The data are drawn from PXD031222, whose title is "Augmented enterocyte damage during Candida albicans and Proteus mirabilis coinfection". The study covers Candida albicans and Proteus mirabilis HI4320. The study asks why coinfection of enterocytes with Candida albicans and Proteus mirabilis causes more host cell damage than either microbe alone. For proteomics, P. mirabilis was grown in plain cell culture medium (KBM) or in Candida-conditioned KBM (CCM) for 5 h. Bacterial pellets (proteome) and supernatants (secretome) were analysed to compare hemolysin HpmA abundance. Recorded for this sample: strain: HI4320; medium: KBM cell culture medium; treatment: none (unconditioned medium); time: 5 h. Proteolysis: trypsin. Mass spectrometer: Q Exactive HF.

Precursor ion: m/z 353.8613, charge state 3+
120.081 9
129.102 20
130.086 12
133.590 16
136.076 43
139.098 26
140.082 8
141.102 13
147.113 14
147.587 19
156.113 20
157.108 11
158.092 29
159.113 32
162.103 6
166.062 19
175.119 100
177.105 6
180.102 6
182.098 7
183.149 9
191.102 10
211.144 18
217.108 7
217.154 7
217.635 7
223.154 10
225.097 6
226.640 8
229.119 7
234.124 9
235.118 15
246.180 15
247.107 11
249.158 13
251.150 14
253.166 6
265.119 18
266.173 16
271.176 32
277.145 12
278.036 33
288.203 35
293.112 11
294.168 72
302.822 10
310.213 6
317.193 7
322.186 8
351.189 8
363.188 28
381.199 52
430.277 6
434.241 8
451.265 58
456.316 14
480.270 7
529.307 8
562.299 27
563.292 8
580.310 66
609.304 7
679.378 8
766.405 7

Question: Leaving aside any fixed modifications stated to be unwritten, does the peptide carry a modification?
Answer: No reportable modification.

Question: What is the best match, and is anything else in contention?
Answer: RHSVEYLR
Confidence: high, 99%

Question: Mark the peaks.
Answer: imm. Y = 136.076, b2^2+ = 147.587, y1-18 = 157.108, y1-17 = 158.092, y1 = 175.119, b3-18^2+ = 182.098, b3^2+ = 191.102, int. HS = 225.097, int. VE = 229.119, int. EY-28 = 265.119, a2 = 266.173, y2-17 = 271.176, b2-17 = 277.145, y2 = 288.203, int. EY = 293.112, b2 = 294.168, b3-18 = 363.188, b3 = 381.199, y3-17 = 434.241, y3 = 451.265, b4 = 480.270, y4-18 = 562.299, y4 = 580.310, b5 = 609.304, y5 = 679.378, y6 = 766.405

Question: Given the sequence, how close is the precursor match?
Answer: Referenced to the computed m/z of 353.8613, the error is -0.1 ppm.

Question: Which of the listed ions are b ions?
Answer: b2, b3, b4 and b5.

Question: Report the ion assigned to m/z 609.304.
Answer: m/z 609.304: b5, the first 5 residues (RHSVE), charge 1+.

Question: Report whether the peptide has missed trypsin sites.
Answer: n = 1; after R1.